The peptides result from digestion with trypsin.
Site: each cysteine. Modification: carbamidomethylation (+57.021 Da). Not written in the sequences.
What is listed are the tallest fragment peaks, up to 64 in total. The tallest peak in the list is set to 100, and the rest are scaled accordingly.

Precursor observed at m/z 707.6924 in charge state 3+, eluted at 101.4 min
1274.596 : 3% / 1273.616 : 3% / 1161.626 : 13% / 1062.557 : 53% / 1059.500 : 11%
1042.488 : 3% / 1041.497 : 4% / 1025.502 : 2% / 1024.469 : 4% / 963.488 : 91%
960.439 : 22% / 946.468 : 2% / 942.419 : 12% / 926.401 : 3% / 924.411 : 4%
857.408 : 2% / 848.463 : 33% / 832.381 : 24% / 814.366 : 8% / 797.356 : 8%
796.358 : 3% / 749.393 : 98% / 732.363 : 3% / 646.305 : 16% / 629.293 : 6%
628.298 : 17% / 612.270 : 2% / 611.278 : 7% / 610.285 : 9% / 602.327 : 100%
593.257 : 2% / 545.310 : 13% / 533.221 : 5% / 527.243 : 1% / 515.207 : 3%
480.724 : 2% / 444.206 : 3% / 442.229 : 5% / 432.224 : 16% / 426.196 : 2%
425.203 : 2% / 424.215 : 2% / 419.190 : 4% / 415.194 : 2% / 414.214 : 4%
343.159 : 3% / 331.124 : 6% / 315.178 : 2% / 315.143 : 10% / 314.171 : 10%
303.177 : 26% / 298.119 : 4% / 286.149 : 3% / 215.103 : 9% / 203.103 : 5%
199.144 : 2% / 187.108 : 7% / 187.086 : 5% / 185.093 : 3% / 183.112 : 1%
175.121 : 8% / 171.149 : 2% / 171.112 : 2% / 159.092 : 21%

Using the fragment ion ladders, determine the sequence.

Precursor: m/z 707.6924; charge: 3+; neutral mass: 2120.055 Da.

y series, read from the C-terminus, starting from water plus a proton (19.018):
y1 175.121: +156.103 = R
y? 303.177: +128.056 = maybe Q, or A + G; order not shown
y? 432.224: +129.047 = E
y? 545.310: +113.086 = L/I
y? 602.327: +57.017 = G
y? 749.393: +147.066 = F
y? 848.463: +99.070 = V
y? 963.488: +115.025 = D
y? 1062.557: +99.069 = V
y? 1161.626: +99.069 = V
Taking the last y ion from MH+ leaves 959.44 = an open gap

b-ion series, N-terminus onward, starting at 1.007 (a proton):
b2 203.103: +202.096 = maybe A + M, or T + T; order not shown
b? 533.221: +330.118 = an open gap
b? 646.305: +113.084 = L/I
b? 832.381: +186.076 = W
b? 960.439: +128.058 = Q
b? 1059.500: +99.061 = V

These steps get as far as [gap 202.096][gap 330.118]LWQVVDVFGLE[gap 128.056]R, leaving the gaps open. I and L are not distinguished.

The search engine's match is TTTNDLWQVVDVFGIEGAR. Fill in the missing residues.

- TT: calculated 202.095, observed 202.096
- TND: calculated 330.118, observed 330.118
- GA: calculated 128.059, observed 128.056
Whole peptide: calculated 2120.054 Da, measured 2120.055.

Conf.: high
Annotated peaks: y1 = 175.121 | y3 = 303.177 | y4 = 432.224 | y5 = 545.310 | y6 = 602.327 | y7 = 749.393 | y8 = 848.463 | y9 = 963.488 | y10 = 1062.557 | y11 = 1161.626 | b2 = 203.103 | b5 = 533.221 | b6 = 646.305 | b7 = 832.381 | b8 = 960.439 | b9 = 1059.500 | b11 = 1273.616 | y3-17 = 286.149 | y4-18 = 414.214 | y4-17 = 415.194 | y7-17 = 732.363 | y9-17 = 946.468 | b2-18 = 185.093 | b5-18 = 515.207 | b6-18 = 628.298 | b7-18 = 814.366 | b8-18 = 942.419 | b9-18 = 1041.497 | b9-17 = 1042.488 | internal GI = 171.112 | internal VV-28 = 171.149 | internal VD-28 = 187.108 | internal VV = 199.144 | internal VD = 215.103 | internal VVD = 314.171 | internal WQ = 315.143 | internal TND = 331.124 | internal NDL = 343.159 | internal DVFG = 419.190 | internal QVVD = 442.229 | immonium W = 159.092